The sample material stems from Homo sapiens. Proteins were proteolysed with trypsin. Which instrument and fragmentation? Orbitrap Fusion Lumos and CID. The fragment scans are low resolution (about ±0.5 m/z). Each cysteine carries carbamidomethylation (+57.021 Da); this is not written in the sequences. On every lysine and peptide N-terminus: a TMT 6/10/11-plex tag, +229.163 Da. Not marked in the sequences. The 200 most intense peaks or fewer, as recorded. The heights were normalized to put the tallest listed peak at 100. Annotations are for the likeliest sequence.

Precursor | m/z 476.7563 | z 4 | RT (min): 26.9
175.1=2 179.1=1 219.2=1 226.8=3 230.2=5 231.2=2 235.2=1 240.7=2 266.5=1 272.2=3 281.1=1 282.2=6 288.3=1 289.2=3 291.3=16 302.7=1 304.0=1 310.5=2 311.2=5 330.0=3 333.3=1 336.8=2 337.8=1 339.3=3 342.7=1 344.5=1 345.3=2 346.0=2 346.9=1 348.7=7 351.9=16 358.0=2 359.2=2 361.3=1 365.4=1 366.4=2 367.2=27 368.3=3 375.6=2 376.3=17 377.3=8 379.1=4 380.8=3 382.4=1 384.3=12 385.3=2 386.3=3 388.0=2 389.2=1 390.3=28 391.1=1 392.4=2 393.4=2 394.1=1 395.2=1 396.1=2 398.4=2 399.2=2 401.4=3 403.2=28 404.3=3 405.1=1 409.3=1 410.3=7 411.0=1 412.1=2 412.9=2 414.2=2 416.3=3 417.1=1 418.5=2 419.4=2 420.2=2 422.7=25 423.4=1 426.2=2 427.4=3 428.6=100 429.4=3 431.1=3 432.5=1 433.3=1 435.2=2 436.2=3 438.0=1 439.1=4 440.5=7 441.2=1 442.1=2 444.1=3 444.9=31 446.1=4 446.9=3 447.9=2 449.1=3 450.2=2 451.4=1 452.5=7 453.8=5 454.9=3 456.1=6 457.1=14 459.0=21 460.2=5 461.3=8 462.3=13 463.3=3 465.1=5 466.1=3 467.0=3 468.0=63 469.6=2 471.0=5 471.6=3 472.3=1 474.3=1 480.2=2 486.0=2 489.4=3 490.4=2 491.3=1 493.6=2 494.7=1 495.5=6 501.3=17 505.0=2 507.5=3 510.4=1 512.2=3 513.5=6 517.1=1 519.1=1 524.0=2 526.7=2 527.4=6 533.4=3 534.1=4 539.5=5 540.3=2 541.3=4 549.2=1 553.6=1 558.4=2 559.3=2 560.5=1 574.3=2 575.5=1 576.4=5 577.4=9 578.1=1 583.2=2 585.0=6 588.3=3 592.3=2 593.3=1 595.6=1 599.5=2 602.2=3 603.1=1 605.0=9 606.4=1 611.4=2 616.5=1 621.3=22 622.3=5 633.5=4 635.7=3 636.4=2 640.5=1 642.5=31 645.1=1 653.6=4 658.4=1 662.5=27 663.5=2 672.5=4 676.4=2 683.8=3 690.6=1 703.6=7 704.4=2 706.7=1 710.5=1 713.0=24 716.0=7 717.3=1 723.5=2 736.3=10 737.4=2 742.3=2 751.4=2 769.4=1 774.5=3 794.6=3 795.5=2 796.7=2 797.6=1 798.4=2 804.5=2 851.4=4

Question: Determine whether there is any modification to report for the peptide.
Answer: No, nothing to report.

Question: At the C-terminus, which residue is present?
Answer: R = arginine.

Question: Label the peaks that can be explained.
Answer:
175.1,y1 +R
289.2,y2 +N
403.2,y3 +N
621.3,y5 +FA
736.3,y6 +D
851.4,y7 +D
605.0,y8(2+) +K
662.5,y9(2+) +D
713.0,y10(2+) +T
367.2,b1 +H
291.3,b3(2+) +IT
390.3,b6(3+) +DKD
642.5,b7(2+) +D
428.6,b7(3+)
501.3,b9(3+) +FA
577.4,b11(3+) +NN
462.3,b2-H2O
368.3,b1 M+1
404.3,y3 M+1
463.3,b2-H2O M+1
622.3,y5 M+1
737.4,y6 M+1

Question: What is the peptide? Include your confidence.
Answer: HITDKDDFANNR
Conf.: 0.99

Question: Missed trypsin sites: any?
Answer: The number of missed sites is 1: after K5.

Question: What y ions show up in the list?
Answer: y1, y2, y3, y5, y6, y7, y8, y9 and y10.